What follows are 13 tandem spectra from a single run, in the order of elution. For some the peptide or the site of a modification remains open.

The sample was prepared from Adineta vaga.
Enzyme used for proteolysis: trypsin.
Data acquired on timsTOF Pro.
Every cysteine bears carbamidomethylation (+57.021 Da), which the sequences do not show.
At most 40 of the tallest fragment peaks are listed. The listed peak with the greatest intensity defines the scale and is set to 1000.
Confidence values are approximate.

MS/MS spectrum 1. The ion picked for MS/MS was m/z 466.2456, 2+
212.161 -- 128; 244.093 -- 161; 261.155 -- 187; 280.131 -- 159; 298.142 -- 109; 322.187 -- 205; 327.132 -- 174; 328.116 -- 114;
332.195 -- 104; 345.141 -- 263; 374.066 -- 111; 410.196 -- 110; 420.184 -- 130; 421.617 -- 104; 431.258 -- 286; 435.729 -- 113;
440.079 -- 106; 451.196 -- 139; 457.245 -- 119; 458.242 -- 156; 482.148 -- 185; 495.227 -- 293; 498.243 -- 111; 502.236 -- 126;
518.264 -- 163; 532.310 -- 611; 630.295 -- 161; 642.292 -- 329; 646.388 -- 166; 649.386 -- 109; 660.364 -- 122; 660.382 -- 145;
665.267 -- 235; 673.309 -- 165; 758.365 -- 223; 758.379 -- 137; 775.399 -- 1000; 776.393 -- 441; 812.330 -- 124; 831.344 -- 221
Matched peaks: none
Ranked matches: no reliable match

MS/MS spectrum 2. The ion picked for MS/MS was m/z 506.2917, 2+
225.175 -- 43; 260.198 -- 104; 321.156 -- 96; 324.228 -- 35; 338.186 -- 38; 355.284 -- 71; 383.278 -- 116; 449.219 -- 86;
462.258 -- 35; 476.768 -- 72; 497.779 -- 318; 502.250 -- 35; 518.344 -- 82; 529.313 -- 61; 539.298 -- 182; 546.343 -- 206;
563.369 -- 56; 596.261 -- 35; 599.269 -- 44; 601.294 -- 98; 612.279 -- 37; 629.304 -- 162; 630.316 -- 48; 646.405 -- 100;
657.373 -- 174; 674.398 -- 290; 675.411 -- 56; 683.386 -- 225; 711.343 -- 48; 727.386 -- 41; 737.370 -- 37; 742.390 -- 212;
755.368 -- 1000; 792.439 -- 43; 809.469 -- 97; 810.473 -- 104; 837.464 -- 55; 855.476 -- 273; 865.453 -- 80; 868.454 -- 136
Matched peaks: parent-17(2+) = 497.779, b5 = 674.398, y6 = 855.476, y5 = 742.390, b5-17 = 657.373, y4 = 629.304, b3 = 383.278, a5 = 646.405, a6 = 809.469, y2-17 = 321.156, a3 = 355.284, b6 = 837.464, y2 = 338.186, y4-17 = 612.279
Ranked matches:
* RLIQYYR (confidence 0.50)
* RLIYQYR (confidence 0.30)

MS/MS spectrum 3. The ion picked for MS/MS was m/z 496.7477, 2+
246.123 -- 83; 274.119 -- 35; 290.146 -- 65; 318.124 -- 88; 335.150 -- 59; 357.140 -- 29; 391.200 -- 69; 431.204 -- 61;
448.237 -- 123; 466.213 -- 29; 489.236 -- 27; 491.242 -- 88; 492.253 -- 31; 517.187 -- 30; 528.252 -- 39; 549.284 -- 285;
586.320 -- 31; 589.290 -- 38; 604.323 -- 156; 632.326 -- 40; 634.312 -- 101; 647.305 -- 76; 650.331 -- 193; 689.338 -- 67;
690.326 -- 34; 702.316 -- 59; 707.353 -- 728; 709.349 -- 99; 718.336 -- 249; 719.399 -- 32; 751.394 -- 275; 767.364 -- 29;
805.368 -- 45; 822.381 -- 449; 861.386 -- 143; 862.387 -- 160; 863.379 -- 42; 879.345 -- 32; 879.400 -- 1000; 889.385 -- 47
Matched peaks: y8 = 879.400, y6 = 707.353, y7 = 822.381, y4 = 549.284, y5 = 650.331, y8-18 = 861.386, y3 = 448.237, y2-17 = 318.124, y6-18 = 689.338, y3-17 = 431.204, y2 = 335.150, y5-18 = 632.326, y6-17 = 690.326
Ranked matches:
* LGDGTTLCR (confidence 0.99)
Calculated monoisotopic mass: 991.4757 Da

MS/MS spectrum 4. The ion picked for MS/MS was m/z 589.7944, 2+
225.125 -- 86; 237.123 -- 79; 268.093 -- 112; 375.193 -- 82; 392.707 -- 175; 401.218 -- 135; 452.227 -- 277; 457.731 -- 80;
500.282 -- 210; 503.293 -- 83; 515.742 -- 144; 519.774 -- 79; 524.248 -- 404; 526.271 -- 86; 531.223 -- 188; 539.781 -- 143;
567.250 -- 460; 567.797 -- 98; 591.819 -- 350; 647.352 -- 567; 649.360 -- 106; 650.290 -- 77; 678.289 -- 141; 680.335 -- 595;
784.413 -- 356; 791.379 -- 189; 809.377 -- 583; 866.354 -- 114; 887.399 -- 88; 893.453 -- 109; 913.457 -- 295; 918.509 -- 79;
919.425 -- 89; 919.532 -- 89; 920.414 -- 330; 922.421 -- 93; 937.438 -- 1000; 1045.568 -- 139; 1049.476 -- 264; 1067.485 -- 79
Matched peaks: y7 = 937.438, y5 = 680.335, y6 = 809.377, y4 = 567.250, y8-18(2+) = 524.248, y7-17 = 920.414, y3 = 452.227, y7-18 = 919.425, b2-17 = 225.125
Ranked matches:
* IQQEIDNYR (confidence 0.98)
Calculated monoisotopic mass: 1177.5728 Da

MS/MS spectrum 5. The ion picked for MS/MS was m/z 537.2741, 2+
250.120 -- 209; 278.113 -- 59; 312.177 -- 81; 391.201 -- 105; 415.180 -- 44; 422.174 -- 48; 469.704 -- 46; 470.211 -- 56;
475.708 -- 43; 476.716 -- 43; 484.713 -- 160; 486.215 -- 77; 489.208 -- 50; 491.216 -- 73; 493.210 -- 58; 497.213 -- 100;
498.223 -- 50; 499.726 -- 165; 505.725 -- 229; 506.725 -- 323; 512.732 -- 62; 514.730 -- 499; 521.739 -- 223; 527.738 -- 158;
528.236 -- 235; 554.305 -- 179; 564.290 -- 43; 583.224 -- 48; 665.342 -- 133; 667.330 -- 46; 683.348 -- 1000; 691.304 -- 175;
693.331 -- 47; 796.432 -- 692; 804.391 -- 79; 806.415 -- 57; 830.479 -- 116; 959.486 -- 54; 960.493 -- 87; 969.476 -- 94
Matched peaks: y5 = 683.348, y6 = 796.432, a2 = 250.120, y4 = 554.305, y5-18 = 665.342, b3 = 391.201, y2 = 312.177, b2 = 278.113, y7 = 959.486
Ranked matches:
* NYIEELHR (confidence 0.85)
Calculated monoisotopic mass: 1072.5302 Da

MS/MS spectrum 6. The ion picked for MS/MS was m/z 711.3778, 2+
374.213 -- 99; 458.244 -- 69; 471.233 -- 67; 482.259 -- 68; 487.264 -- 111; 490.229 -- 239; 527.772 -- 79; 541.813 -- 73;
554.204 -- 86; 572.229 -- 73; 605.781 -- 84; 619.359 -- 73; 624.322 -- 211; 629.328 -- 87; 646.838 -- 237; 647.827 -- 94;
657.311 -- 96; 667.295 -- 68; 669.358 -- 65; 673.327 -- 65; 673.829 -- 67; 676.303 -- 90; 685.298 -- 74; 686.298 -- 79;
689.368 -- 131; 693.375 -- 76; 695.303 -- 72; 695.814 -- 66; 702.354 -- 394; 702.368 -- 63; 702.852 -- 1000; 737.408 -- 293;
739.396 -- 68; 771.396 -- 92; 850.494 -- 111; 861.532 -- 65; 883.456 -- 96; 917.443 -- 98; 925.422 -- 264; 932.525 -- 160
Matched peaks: none
Ranked matches: no confident match

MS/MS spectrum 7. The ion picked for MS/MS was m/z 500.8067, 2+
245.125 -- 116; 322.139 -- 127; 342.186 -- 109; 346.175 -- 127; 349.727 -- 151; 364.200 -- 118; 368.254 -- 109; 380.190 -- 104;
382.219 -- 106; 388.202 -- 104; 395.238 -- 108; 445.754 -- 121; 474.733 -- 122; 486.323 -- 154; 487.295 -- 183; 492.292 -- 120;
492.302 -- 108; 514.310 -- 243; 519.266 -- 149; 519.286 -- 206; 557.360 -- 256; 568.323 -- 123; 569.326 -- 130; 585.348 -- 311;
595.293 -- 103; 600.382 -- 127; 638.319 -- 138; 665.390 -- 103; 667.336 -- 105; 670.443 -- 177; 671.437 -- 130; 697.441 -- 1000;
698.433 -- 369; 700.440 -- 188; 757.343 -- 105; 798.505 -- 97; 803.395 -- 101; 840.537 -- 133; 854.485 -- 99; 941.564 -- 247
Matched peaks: y6 = 697.441, b6 = 698.433, b5 = 585.348, b4 = 514.310, y4 = 487.295, a6 = 670.443, b6(2+) = 349.727, y5 = 600.382, b5-17 = 568.323, parent-17(2+) = 492.292
Ranked matches:
* RFPLAIQR (confidence 0.80)

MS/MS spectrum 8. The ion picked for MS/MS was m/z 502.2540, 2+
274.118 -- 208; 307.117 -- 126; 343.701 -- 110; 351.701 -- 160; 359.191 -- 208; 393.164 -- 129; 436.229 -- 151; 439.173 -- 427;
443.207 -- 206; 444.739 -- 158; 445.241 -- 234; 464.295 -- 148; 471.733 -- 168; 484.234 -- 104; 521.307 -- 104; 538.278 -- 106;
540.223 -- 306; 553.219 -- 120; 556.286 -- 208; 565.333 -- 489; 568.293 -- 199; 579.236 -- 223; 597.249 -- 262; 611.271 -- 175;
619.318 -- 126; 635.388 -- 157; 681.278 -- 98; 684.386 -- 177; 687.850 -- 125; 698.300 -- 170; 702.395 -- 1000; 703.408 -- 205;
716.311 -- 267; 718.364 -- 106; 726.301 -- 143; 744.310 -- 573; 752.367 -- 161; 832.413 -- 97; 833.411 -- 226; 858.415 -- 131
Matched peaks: y6 = 702.395, b6 = 744.310, y5 = 565.333, b3 = 439.173, b4 = 540.223, b5 = 597.249, b5-18 = 579.236, a2 = 274.118, int HTGF = 443.207, y6-18 = 684.386, y6(2+) = 351.701, y7(2+) = 444.739, y7-17(2+) = 436.229, y4 = 464.295, b6-18 = 726.301
Ranked matches:
* DWHTGFLK (confidence 0.95)
Calculated monoisotopic mass: 1002.4923 Da

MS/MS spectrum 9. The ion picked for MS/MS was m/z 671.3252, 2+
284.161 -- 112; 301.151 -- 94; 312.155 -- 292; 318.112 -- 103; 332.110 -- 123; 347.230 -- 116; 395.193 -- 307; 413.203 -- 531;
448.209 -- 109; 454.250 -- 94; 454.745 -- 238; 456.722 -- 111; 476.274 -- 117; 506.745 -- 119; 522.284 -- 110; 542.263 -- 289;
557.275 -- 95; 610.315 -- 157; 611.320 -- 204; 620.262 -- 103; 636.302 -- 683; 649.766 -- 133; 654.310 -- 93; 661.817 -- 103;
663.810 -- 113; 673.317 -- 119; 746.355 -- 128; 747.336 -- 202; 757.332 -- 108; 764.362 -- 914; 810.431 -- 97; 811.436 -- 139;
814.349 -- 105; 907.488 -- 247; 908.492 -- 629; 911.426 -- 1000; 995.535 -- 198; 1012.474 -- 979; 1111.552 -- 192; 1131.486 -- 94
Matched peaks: y7 = 911.426, y8 = 1012.474, y6 = 764.362, y5 = 636.302, b4-18 = 413.203, b3-18 = 312.155, y6-17 = 747.336, y9 = 1111.552, y6-18 = 746.355, y8(2+) = 506.745, y4 = 476.274, y3 = 347.230
Ranked matches:
* ETVTFQCEISK (confidence 0.99)
Calculated monoisotopic mass: 1340.6282 Da

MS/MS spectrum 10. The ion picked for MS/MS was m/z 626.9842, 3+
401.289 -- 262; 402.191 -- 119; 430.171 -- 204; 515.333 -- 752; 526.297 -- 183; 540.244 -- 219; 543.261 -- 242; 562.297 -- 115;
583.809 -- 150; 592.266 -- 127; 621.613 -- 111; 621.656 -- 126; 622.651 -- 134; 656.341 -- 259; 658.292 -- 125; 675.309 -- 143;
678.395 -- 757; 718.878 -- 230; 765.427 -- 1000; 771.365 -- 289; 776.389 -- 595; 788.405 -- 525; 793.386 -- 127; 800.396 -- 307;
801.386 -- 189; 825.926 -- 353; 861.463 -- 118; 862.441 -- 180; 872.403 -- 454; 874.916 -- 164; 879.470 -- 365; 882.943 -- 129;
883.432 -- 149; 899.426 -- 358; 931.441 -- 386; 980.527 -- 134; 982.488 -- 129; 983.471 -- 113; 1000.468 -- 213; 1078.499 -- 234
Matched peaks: y6 = 765.427, y5 = 678.395, y4 = 515.333, y7 = 879.470, b7 = 899.426, b6 = 771.365, y3 = 401.289, b5 = 656.341, b4 = 543.261, b8 = 1000.468, int YEH = 430.171, y7-17 = 862.441, y14-17(2+) = 874.916, y14(2+) = 883.432, y8 = 980.527, y13-17(2+) = 793.386, y7-18 = 861.463
Ranked matches:
* IYEHIDQTNSYNLLR (confidence 0.99)
Calculated monoisotopic mass: 1877.9272 Da

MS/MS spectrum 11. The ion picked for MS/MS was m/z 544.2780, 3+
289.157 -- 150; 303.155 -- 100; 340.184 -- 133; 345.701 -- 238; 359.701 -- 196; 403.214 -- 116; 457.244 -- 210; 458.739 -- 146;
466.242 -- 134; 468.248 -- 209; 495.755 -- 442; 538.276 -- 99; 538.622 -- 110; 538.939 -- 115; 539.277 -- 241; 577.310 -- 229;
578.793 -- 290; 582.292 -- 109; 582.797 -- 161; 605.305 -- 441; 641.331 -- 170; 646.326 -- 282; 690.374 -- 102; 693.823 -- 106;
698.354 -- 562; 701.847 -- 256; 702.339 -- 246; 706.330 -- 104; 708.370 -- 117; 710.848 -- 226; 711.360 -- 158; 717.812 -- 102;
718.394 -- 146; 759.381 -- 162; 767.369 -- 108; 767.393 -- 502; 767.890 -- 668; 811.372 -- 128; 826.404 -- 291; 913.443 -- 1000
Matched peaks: y8 = 913.443, y7 = 826.404, b7(2+) = 359.701, b7 = 718.394, y3 = 466.242, b8(2+) = 403.214, parent-18(3+) = 538.276
Ranked matches:
* SRKSSTASSATTYQR (confidence 0.55)

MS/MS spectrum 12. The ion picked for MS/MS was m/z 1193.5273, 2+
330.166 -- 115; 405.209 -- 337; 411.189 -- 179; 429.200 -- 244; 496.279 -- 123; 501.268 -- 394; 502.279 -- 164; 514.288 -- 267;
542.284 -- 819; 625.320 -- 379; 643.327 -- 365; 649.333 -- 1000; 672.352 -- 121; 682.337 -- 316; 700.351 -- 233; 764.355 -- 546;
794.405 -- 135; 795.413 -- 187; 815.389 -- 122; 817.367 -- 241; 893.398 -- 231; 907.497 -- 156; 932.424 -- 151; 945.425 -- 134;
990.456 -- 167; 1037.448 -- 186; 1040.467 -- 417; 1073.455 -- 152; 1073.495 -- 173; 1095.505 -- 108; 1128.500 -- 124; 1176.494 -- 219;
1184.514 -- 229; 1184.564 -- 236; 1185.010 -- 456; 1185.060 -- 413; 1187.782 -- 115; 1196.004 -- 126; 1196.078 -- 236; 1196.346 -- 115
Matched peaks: y6 = 649.333, y7 = 764.355, parent-17(2+) = 1185.010, y4 = 405.209, y8 = 893.398, parent-18(2+) = 1184.514, int LTD = 330.166
Ranked matches:
* CILDELTDNGKM[Oxidation]SEDIMSNGK (confidence 0.60)

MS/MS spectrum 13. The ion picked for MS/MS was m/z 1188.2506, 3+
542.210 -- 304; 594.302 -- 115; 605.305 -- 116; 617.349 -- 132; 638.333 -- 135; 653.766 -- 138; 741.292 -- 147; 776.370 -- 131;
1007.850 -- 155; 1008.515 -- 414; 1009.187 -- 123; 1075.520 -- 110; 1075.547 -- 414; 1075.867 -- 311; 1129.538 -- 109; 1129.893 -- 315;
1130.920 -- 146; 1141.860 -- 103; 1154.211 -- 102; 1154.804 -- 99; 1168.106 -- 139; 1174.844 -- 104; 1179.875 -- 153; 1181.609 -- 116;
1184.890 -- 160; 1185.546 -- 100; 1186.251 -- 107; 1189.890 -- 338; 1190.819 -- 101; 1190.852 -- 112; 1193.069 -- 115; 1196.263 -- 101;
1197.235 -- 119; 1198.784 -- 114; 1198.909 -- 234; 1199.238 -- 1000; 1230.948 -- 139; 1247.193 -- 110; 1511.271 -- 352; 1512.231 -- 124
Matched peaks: none
Ranked matches: unassigned